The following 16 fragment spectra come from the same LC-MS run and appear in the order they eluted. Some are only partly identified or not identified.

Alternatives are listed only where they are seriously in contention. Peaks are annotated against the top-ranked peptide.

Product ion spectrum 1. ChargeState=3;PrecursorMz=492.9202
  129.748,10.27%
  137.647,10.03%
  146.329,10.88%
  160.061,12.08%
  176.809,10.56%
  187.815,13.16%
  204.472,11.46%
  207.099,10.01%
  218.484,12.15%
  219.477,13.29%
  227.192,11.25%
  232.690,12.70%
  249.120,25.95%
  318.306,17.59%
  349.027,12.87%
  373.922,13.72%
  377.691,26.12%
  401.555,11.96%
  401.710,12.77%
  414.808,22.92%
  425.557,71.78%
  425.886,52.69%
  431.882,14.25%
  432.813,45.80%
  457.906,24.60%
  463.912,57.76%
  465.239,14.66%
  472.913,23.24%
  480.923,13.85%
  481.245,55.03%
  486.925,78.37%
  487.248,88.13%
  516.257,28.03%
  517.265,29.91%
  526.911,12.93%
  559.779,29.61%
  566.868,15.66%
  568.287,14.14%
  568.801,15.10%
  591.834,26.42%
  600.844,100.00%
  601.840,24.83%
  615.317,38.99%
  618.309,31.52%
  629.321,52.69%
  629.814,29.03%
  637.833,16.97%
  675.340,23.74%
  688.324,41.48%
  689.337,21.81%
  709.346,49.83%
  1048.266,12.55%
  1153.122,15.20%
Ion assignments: 517.265: y5; 618.309: y6; 675.340: y7; 401.710: b7++; 516.257: b10++; 559.779: b11++; 637.833: b12++; 377.691: y8-H2O++; 688.324: b6-NH3; 629.321: b12-NH3++; 486.925: prec-H2O+++; 487.248: prec-NH3+++
Sequences that fit:
- RRMFGGPGTASRPS 90%
Formula: C61H101N23O18S
Precursor error: -1.9 ppm
Protein's organism: Homo sapiens
Observed mass: 1475.739 Da

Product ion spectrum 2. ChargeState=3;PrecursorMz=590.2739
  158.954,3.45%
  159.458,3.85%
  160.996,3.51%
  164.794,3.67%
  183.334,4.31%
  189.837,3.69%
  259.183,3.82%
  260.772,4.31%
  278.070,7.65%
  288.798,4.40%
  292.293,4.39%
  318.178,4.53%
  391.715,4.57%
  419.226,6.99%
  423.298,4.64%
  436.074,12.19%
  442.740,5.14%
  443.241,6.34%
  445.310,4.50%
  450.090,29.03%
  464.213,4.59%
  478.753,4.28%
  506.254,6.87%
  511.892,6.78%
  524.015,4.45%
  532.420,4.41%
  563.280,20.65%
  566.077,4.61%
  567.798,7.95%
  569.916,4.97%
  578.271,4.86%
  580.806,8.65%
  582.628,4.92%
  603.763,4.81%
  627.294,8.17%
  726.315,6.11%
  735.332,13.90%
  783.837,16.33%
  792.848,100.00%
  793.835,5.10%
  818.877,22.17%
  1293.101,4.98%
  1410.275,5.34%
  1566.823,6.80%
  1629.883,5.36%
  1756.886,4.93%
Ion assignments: 318.178: y3; 419.226: y4; 506.254: y5; 563.280: y6; 627.294: y13++; 735.332: y15++; 792.848: y16++; 603.763: b12++; 726.315: b15++; 818.877: b17++; 783.837: y16-H2O++; 464.213: b9-H2O++
Sequences that fit:
- ALDDTERGSGGFGSTGKN 90%
Formula: C71H113N23O30
Precursor error: -1.4 ppm
Protein's organism: Homo sapiens
Observed mass: 1767.800 Da

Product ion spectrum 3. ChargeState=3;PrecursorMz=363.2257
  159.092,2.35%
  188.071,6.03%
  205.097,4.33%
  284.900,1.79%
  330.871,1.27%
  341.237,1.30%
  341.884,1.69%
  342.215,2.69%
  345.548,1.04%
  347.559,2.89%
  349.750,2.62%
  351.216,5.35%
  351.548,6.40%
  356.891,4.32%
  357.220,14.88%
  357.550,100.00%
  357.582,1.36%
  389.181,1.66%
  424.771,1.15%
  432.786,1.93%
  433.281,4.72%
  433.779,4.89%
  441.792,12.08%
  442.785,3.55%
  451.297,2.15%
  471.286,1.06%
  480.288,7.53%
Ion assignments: 205.097: y1; 480.288: y8++; 471.286: y8-H2O++; 433.281: b8-H2O++; 433.779: b8-NH3++; 357.220: prec-H2O+++; 357.550: prec-NH3+++; 342.215: int NVK; 159.092: W immonium
Sequences that fit:
- KAKTNVKLW 90%
Formula: C51H86N14O12
Precursor error: +0.3 ppm
Protein's organism: Homo sapiens
Observed mass: 1086.655 Da

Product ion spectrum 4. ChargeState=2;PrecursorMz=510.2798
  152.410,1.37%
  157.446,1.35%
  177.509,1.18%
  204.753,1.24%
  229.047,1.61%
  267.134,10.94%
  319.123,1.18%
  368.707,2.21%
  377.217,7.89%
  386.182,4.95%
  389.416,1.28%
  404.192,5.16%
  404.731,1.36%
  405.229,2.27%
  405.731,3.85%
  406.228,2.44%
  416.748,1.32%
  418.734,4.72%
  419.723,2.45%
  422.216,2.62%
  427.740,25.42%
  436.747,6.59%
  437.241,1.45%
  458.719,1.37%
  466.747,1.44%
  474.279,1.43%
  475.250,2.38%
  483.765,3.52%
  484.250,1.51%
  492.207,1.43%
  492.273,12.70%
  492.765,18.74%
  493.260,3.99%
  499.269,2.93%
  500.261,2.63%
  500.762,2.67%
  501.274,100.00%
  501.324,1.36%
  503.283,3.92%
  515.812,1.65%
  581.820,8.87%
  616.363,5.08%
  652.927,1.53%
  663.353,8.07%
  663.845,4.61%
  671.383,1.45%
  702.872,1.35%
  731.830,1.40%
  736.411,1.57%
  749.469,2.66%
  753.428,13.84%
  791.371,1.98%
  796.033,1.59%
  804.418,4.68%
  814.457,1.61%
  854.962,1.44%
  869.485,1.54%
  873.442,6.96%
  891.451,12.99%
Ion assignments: 267.134: y2; 404.192: y3; 804.418: y7; 891.451: y8; 503.283: b5; 616.363: b6; 753.428: b7; 377.217: b7++; 427.740: b8++; 386.182: y3-H2O; 499.269: y4-H2O; 873.442: y8-H2O; 736.411: b7-NH3; 368.707: b7-NH3++; 418.734: b8-H2O++; 501.274: prec-H2O++
Sequences that fit:
- KSSTVLHTF 99%
Formula: C46H74N12O14
Precursor error: +0.3 ppm
Protein's organism: Homo sapiens
Observed mass: 1018.545 Da

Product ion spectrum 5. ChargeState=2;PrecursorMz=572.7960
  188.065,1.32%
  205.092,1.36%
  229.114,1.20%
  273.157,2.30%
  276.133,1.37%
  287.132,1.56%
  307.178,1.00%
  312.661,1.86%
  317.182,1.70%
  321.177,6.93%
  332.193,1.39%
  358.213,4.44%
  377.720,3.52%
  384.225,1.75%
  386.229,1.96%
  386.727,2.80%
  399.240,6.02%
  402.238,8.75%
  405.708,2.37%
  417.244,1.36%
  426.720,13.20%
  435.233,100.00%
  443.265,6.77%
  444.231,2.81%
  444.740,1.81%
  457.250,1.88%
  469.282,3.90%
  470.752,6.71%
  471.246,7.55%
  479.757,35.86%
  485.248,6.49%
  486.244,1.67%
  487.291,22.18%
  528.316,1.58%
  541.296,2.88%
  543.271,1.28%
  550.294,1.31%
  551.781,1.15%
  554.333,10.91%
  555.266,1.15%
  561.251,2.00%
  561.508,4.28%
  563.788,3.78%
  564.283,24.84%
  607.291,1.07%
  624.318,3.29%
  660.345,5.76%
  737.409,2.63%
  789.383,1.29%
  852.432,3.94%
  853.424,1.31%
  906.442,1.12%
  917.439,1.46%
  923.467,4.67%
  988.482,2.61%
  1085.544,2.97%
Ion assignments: 276.133: y2; 660.345: y5; 789.383: y6; 917.439: y7; 988.482: y8; 485.248: b4; 321.177: b5++; 377.720: b6++; 435.233: b7++; 470.752: b8++; 624.318: b5-NH3; 312.661: b5-NH3++; 737.409: b6-NH3; 852.432: b7-NH3; 426.720: b7-NH3++; 923.467: b8-NH3; 457.250: a4; 563.788: prec-H2O++; 564.283: prec-NH3++
Sequences that fit:
- RAQERIDAW 99%
Formula: C49H77N17O15
Precursor error: -0.9 ppm
Protein's organism: Homo sapiens
Observed mass: 1143.577 Da

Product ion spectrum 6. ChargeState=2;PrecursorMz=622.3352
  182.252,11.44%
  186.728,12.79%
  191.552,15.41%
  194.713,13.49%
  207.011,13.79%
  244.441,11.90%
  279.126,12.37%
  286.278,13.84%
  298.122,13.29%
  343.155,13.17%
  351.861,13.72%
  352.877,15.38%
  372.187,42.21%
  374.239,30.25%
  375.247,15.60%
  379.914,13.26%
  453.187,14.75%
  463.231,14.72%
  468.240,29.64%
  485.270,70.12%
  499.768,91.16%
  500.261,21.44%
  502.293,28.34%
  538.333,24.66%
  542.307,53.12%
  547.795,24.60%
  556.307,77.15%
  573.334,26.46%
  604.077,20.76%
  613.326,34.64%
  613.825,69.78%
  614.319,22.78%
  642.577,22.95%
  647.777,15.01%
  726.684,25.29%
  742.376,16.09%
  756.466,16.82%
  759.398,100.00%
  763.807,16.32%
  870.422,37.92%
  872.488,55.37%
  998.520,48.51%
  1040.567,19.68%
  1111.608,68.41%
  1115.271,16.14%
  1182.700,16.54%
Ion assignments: 374.239: y3; 502.293: y4; 573.334: y5; 759.398: y7; 872.488: y8; 372.187: b4; 485.270: b5; 742.376: b8; 870.422: b9; 998.520: b10; 499.768: b10++; 1111.608: b11; 556.307: b11++; 468.240: b5-NH3; 547.795: b11-NH3++; 613.326: prec-H2O++; 613.825: prec-NH3++
Sequences that fit:
- SANVLGEAQKLN 99%
Formula: C52H90N16O19
Precursor error: -0.8 ppm
Protein's organism: Staphylococcus aureus
Observed mass: 1242.656 Da

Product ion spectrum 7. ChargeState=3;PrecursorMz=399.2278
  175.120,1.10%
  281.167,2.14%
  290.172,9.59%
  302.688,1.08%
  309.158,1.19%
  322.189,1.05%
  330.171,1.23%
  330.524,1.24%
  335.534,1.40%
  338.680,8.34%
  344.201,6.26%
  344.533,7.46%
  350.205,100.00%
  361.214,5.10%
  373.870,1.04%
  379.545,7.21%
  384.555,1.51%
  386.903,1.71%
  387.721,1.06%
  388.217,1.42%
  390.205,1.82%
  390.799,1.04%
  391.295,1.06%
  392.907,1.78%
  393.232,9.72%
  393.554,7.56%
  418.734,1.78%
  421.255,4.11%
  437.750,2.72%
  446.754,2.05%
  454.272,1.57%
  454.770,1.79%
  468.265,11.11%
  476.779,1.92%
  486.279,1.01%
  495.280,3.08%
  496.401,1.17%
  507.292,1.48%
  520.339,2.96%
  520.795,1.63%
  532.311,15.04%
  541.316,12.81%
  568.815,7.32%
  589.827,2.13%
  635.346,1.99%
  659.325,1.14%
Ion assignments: 322.189: y2; 421.255: y3; 635.346: y5; 281.167: b4++; 338.680: b5++; 388.217: b6++; 437.750: b7++; 387.721: y6-NH3++; 659.325: b5-NH3; 330.171: b5-NH3++; 507.292: b8-NH3++; 393.554: prec-NH3+++
Sequences that fit:
- RTFRDVVRF 90%
Formula: C54H86N18O13
Precursor error: -0.5 ppm
Protein's organism: Homo sapiens
Observed mass: 1194.662 Da

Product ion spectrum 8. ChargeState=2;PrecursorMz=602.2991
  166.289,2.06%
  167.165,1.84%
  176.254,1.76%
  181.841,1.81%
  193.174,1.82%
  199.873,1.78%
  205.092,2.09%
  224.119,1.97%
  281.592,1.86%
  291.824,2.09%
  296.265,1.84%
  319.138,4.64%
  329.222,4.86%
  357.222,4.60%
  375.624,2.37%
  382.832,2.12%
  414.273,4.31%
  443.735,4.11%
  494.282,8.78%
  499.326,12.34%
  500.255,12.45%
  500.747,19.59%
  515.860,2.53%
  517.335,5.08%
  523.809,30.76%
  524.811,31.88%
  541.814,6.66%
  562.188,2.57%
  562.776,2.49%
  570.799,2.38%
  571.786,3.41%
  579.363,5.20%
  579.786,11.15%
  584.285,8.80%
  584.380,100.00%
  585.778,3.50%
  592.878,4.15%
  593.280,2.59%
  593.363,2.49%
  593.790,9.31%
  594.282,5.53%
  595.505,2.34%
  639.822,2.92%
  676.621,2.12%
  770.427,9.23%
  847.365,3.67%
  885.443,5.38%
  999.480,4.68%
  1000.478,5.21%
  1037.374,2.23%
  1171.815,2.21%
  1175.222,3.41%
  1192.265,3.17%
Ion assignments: 205.092: y1; 319.138: y2; 847.365: y6; 357.222: b3; 494.282: b4; 770.427: b6; 885.443: b7; 999.480: b8; 500.255: b8++; 329.222: a3; 593.280: prec-H2O++; 593.790: prec-NH3++; 1000.478: b8 13C
Sequences that fit:
- RTVHLYDNW 90%
Formula: C55H78N16O15
Precursor error: +0.3 ppm
Protein's organism: Homo sapiens
Observed mass: 1202.584 Da

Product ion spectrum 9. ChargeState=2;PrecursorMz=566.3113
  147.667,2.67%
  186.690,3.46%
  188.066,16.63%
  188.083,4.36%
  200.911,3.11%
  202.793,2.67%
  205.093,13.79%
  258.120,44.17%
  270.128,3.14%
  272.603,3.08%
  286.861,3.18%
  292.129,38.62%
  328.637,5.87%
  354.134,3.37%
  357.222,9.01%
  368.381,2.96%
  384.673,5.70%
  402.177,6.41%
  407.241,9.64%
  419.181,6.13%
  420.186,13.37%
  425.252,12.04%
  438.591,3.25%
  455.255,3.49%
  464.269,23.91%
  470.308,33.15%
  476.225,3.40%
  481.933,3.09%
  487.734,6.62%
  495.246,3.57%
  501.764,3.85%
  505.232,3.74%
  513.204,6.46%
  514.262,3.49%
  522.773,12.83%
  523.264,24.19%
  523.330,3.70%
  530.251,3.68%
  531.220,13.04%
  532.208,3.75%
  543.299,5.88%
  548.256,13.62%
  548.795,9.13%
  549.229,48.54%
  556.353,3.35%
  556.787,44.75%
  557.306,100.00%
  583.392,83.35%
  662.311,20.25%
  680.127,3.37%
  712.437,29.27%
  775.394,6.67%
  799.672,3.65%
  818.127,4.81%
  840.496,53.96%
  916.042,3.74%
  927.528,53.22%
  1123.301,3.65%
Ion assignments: 205.093: y1; 292.129: y2; 420.186: y3; 549.229: y4; 662.311: y5; 775.394: y6; 357.222: b3; 470.308: b4; 583.392: b5; 712.437: b6; 840.496: b7; 927.528: b8; 464.269: b8++; 402.177: y3-H2O; 531.220: y4-H2O; 532.208: y4-NH3; 455.255: b8-H2O++; 557.306: prec-H2O++
Sequences that fit:
- RTVIIEQSW 99%
Formula: C51H82N14O15
Precursor error: -0.3 ppm
Protein's organism: Homo sapiens
Observed mass: 1130.608 Da

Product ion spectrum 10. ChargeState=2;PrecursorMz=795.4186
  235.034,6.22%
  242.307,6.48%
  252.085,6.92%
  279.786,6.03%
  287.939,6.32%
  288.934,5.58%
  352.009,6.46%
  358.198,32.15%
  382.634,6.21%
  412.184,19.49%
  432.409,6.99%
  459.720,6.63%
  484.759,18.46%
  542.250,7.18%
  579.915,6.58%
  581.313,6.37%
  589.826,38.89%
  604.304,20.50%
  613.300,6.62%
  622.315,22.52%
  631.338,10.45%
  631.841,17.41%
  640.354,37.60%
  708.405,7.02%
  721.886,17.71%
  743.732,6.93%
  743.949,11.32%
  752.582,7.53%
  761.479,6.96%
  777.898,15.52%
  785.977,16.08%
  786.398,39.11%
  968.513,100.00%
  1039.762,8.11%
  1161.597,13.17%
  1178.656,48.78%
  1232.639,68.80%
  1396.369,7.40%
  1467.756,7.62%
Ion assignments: 358.198: y3; 968.513: y9; 484.759: y9++; 1178.656: y11; 589.826: y11++; 640.354: y12++; 412.184: b3; 622.315: b5; 1161.597: b10; 581.313: b10++; 1232.639: b11; 721.886: b13++; 631.338: y12-H2O++; 631.841: y12-NH3++; 604.304: b5-H2O
Sequences that fit:
- YFTPIPARSQAPLE 90%
Formula: C74H112N18O21
Precursor error: -1.4 ppm
Protein's organism: Homo sapiens
Observed mass: 1588.823 Da

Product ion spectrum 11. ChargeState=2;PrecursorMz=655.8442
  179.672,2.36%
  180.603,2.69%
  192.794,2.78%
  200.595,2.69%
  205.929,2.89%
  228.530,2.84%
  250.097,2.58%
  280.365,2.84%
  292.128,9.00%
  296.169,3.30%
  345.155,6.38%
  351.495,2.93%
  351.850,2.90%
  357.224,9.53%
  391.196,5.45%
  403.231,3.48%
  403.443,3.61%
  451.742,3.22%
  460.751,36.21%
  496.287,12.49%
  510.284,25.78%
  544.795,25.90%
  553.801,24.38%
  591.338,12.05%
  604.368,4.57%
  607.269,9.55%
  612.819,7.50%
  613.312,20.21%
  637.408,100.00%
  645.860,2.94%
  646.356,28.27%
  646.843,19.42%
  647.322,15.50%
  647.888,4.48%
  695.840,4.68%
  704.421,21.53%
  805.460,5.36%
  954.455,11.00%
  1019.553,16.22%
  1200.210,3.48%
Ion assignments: 292.128: y2; 391.196: y3; 607.269: y5; 954.455: y8; 357.224: b3; 591.338: b5; 296.169: b5++; 704.421: b6; 805.460: b7; 403.231: b7++; 460.751: b8++; 1019.553: b9; 510.284: b9++; 553.801: b10++; 451.742: b8-H2O++; 544.795: b10-H2O++; 646.843: prec-H2O++; 647.322: prec-NH3++
Sequences that fit:
- RSLPHITDVSW 99%
Formula: C59H91N17O17
Precursor error: -3.1 ppm
Protein's organism: Homo sapiens
Observed mass: 1309.674 Da

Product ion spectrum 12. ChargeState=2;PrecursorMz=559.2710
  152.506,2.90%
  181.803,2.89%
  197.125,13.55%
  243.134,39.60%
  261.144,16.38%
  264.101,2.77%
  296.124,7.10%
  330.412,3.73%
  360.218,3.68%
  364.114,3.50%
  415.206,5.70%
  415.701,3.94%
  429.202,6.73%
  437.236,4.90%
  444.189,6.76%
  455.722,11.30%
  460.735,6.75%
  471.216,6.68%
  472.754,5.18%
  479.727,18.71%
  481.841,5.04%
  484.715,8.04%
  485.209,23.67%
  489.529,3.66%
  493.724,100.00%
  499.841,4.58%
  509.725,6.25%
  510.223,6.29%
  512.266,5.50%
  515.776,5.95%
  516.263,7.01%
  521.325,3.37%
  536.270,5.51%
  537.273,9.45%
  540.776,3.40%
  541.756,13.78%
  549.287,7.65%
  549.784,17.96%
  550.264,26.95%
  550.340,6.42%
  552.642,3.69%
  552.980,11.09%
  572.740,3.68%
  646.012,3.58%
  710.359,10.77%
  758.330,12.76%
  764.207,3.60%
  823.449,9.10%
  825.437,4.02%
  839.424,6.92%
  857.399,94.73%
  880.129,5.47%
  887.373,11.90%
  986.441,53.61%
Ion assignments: 261.144: y2; 758.330: b6; 857.399: b7; 429.202: b7++; 986.441: b8; 493.724: b8++; 243.134: y2-H2O; 484.715: b8-H2O++; 485.209: b8-NH3++; 550.264: prec-H2O++
Sequences that fit:
- FLHDNMVEI 70%
Observed mass: 1116.527 Da

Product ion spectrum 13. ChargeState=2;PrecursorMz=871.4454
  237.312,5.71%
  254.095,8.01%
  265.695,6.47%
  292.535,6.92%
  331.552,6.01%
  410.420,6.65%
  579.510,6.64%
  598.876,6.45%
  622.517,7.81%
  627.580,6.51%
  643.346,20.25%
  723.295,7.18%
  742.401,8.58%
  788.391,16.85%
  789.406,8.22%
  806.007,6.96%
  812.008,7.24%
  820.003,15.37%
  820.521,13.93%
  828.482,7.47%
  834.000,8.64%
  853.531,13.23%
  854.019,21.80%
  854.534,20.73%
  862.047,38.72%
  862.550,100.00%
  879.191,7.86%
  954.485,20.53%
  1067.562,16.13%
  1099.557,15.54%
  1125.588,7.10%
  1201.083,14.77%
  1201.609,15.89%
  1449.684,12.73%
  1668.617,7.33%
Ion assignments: no ion series assigned
Sequences that fit: unidentified
Observed mass: 1740.876 Da

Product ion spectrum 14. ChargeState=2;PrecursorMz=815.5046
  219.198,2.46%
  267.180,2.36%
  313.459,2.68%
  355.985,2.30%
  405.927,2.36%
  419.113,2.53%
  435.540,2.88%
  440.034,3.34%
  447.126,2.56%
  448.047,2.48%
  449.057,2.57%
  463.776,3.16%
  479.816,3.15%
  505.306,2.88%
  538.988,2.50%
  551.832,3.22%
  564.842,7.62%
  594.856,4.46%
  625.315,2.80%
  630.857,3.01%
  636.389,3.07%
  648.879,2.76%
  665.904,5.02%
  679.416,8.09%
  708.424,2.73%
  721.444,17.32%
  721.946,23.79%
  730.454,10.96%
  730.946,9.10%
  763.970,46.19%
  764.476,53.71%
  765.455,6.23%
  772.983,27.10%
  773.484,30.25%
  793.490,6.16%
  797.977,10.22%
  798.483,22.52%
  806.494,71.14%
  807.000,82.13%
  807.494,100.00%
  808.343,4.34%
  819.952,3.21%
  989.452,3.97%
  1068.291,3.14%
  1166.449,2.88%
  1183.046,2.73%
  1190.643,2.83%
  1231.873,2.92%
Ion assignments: no ion series assigned
Sequences that fit: not identified
Observed mass: 1628.995 Da

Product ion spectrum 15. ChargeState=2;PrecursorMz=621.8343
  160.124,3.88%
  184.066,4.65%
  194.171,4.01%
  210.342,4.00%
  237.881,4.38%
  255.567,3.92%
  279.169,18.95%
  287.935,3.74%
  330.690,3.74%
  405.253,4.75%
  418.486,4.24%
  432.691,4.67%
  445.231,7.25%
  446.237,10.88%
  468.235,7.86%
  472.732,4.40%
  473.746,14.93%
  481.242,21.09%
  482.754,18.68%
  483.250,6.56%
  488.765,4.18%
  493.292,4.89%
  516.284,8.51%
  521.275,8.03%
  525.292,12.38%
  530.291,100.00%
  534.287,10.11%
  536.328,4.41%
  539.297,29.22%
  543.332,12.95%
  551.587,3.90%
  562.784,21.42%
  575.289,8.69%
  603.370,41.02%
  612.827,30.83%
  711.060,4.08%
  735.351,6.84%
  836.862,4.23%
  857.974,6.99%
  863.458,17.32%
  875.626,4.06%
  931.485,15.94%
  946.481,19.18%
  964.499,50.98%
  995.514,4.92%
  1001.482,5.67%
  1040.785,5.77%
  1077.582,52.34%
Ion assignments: 279.169: y2; 1001.482: y8; 405.253: b3; 534.287: b4; 863.458: b7; 964.499: b8; 482.754: b8++; 1077.582: b9; 539.297: b9++; 516.284: b4-H2O; 946.481: b8-H2O; 473.746: b8-H2O++; 530.291: b9-H2O++; 612.827: prec-H2O++
Sequences that fit:
- KLYESELTLF 99%
Formula: C59H91N11O18
Precursor error: -0.2 ppm
Observed mass: 1241.654 Da

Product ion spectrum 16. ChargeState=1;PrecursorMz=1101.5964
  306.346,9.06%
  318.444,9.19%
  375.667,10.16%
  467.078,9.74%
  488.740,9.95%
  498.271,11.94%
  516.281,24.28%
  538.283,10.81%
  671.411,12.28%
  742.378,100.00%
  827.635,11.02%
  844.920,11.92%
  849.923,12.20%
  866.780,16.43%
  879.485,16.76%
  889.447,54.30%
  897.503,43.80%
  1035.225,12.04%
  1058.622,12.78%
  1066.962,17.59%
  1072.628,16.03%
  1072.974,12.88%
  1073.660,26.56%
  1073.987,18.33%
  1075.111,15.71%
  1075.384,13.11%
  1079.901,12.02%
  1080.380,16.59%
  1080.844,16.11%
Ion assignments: 516.281: y4; 742.378: y6; 889.447: y7; 897.503: b8; 498.271: y4-H2O; 879.485: b8-H2O; 538.283: int PEPLT
Sequences that fit:
- VLFPEPLTW 98%
Formula: C56H80N10O13
Precursor error: -1.4 ppm
Protein's organism: Homo sapiens
Observed mass: 1100.589 Da

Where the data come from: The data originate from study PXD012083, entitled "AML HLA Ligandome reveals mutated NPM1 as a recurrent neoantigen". Sampled organism(s): Homo sapiens. Experimental condition: material: peripheral blood mononuclear cells; clinical group: acute myeloid leukemia; extract: HLA-bound peptides (immunoprecipitation). The peptides were not produced by a protease digestion step. Fragmentation | CID.